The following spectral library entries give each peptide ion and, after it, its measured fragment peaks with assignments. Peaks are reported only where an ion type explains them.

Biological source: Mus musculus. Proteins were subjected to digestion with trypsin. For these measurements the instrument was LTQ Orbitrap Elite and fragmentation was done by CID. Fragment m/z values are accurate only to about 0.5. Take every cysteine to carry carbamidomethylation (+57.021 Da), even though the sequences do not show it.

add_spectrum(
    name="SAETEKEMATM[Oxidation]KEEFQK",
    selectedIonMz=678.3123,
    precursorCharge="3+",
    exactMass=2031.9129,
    mz=[906.34,880.11,873.90,823.02,808.41,806.48,775.35,643.43,620.01,613.50,528.69,422.24],
    h=[24,12,100,15,14,22,15,58,60,27,14,14],
    label=["b8","b15²⁺","y14²⁺","y13²⁺","y6","b14²⁺","b7","y16-H2O³⁺","y15-H2O³⁺ or y15-NH3³⁺","b11²⁺","y8²⁺","y3"]
)
Certainty: 0.95